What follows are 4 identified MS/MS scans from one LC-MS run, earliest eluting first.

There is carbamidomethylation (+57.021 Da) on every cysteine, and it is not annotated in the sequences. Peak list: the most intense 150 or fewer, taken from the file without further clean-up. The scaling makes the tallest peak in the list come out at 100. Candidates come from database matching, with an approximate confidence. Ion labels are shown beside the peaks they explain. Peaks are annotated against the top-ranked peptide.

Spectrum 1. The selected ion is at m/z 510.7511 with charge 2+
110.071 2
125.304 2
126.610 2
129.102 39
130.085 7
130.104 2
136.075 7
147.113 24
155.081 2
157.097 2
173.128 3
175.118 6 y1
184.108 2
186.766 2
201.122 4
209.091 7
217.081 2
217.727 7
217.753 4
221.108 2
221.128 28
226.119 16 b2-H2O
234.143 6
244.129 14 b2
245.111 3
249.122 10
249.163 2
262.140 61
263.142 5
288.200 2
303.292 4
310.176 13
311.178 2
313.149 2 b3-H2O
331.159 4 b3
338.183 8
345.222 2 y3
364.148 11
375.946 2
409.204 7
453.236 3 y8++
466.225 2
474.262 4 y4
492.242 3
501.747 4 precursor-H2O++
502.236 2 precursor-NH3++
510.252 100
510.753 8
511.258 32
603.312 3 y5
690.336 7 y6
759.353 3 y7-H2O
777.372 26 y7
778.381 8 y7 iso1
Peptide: DKSSEEAVR
Est. probability: 0.99
Bond coverage: 7 of 8
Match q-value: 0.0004
Protein match: Tubulin polymerization-promoting protein (TPPP, O94811)
Measured neutral mass: 1019.488 Da

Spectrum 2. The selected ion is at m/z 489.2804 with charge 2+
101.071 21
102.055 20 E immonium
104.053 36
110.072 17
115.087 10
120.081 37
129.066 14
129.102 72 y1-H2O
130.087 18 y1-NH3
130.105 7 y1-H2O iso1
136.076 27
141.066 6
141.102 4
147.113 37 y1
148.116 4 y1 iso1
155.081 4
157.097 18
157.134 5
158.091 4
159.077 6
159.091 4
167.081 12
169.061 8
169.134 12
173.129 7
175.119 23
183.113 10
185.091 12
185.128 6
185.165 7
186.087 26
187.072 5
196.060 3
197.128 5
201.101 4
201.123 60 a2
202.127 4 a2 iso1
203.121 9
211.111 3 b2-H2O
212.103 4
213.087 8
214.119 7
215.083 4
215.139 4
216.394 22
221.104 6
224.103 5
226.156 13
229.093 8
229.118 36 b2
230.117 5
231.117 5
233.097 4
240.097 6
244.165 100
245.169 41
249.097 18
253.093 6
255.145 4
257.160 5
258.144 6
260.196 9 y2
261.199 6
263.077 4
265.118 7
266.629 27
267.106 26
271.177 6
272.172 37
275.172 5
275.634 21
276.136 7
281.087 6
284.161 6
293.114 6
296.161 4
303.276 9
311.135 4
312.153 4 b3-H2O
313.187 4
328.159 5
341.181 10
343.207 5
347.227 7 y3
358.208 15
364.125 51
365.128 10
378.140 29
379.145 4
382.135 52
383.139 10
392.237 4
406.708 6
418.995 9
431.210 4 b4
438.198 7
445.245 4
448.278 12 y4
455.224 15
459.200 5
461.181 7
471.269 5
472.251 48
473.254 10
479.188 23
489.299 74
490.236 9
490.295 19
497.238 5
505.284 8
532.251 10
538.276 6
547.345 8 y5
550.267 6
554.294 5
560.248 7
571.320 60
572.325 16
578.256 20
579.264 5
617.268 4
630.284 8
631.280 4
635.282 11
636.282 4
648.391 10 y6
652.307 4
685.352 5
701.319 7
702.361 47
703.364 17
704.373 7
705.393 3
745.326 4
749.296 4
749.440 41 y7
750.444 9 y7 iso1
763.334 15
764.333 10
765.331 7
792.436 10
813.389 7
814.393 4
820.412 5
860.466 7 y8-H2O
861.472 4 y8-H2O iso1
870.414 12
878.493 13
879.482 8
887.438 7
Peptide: VETTVTSLK
Est. probability: 0.99
Bond coverage: 7 of 8
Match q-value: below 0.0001
Protein match: Tumor protein D53 (TPD52L1, Q16890)
Measured neutral mass: 976.546 Da
Another precursor seems to contribute: EHDPVGQMVNNPK/3 at m/z 488.90, with y2 244.165, b2 267.106, y3 358.208, b3 382.135, y4 472.251, b4 479.188, y5 571.320, b5 578.256, b6 635.282, y6 702.361, b7 763.334, y8 887.438

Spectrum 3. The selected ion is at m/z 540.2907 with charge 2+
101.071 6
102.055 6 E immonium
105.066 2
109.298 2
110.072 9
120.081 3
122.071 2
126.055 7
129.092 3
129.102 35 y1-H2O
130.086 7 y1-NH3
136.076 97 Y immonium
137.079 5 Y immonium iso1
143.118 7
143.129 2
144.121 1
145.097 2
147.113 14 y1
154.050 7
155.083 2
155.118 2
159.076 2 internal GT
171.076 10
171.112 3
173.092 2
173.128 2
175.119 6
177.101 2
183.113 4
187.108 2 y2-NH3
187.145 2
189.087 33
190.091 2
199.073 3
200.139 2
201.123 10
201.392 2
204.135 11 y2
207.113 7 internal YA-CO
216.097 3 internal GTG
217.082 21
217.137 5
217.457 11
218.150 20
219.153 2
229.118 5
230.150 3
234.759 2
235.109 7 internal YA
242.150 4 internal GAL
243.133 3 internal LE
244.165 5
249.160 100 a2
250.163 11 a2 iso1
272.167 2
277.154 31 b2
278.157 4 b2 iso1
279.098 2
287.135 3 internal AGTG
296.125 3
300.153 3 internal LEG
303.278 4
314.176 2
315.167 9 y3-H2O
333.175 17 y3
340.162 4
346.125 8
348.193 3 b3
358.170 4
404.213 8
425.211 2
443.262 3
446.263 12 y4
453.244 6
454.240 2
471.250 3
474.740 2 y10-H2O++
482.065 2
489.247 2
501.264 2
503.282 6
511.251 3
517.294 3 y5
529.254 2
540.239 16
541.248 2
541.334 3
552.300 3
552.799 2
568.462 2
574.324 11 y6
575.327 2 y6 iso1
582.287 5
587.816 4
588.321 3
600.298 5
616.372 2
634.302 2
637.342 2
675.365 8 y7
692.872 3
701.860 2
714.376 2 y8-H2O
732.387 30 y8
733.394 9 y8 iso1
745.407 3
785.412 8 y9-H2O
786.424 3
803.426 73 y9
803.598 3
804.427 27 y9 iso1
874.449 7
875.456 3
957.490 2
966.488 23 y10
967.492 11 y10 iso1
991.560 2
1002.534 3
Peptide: IYAGTGALEGK
Est. probability: 0.99
Bond coverage: 10 of 10
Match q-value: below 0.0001
Protein match: Synaptojanin-1 (SYNJ1, O43426)
Measured neutral mass: 1078.567 Da
Another precursor seems to contribute: SEEVATKEELVADAK/3 at m/z 540.28, with b2 217.082, y2 218.150, b3 346.125, y4 404.213, y5 503.282, y7 745.407, y8 874.449

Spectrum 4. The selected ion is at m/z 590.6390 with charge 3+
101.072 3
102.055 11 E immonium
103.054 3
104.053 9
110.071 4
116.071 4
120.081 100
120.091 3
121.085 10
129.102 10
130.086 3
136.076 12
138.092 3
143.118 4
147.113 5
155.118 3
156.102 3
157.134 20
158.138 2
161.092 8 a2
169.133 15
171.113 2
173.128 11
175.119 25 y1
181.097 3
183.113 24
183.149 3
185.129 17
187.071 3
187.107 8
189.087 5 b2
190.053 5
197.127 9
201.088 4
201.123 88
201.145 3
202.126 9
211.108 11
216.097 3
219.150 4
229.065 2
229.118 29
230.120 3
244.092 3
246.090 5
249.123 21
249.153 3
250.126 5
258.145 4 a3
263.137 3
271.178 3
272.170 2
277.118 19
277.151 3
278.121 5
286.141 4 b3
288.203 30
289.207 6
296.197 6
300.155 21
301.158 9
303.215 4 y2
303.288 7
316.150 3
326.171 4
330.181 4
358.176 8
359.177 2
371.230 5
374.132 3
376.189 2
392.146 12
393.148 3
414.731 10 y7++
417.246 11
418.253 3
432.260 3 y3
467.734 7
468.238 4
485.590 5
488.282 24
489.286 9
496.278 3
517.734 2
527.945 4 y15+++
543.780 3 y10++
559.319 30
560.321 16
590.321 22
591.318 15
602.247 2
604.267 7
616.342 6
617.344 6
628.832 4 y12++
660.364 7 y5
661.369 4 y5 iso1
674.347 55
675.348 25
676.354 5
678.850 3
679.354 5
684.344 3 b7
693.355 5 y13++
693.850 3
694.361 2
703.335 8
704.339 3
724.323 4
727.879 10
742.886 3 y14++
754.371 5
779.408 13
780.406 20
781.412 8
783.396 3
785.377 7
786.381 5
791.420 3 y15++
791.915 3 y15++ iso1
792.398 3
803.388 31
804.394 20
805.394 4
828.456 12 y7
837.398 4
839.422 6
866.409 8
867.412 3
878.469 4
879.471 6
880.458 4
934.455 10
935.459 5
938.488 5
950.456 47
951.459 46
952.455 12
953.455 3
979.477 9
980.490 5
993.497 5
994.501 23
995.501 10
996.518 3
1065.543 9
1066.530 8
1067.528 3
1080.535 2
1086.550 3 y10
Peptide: TSPVEGLSGNPADLEKR
Est. probability: 0.90
Bond coverage: 10 of 16
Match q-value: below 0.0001
Protein match: Plasma membrane calcium-transporting ATPase 4 (ATP2B4, P23634)
Measured neutral mass: 1768.895 Da
Another precursor seems to contribute: LADVYQAELR/2 at m/z 589.32, with b2 185.129, y2 288.203, b3 300.155, y3 417.246, y4 488.282, y5 616.342, y6 779.408, y7 878.469, y8 993.497

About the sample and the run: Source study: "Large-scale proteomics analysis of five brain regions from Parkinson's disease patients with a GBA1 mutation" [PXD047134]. In terms of species, the sample is from Homo sapiens. Sample conditions: material: brain tissue; clinical group: control. Proteins were proteolysed with trypsin. Data were collected with HCD fragmentation on Q Exactive HF.